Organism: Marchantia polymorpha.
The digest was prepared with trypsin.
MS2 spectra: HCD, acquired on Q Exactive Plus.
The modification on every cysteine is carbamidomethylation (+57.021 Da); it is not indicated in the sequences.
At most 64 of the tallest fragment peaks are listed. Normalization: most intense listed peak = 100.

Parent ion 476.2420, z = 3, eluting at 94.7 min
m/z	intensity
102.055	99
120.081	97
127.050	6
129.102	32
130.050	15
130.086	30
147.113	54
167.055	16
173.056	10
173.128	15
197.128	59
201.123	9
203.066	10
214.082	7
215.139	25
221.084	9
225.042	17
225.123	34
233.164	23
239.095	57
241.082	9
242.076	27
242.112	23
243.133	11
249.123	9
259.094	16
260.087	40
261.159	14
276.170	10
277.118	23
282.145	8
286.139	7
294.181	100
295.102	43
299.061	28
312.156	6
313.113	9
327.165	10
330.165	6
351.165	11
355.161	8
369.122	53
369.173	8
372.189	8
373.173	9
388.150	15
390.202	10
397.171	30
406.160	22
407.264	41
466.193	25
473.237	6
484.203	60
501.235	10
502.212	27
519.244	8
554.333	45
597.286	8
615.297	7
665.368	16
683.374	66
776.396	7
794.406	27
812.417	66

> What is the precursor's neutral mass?
1425.704 Da, the result of (m/z minus 1.00728) times 3.

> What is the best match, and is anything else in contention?
1) ELGDSLEEFLFK	almost certain, 99%

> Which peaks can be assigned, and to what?
147.113 is y(1) +K, 294.181 is y(2) +F, 407.264 is y(3) +L, 554.333 is y(4) +F, 683.374 is y(5) +E, 812.417 is y(6) +E, 243.133 is b(2) +EL, 502.212 is b(5) +GDS, 615.297 is b(6) +L, 129.102 is y(1)-18, 130.086 is y(1)-17, 276.170 is y(2)-18, 665.368 is y(5)-18, 794.406 is y(6)-18, 225.123 is b(2)-18, 282.145 is b(3)-18, 397.171 is b(4)-18, 484.203 is b(5)-18, 597.286 is b(6)-18, 102.055 is a(1), 215.139 is a(2), 173.056 is internal GD, 173.128 is internal SL-28, 201.123 is internal SL, 203.066 is internal DS, 233.164 is internal FL-28, 241.082 is internal EE-18, 242.076 is internal GDS-18, 249.123 is internal EF-28, 259.094 is internal EE, 260.087 is internal GDS, 261.159 is internal FL, 277.118 is internal EF, 286.139 is internal LGD, 312.156 is internal SLE-18, 330.165 is internal SLE, 372.189 is internal EFL-18, 373.173 is internal LGDS, 388.150 is internal EEF-18, 390.202 is internal EFL, 406.160 is internal EEF, 519.244 is internal LEEF, 120.081 is F immonium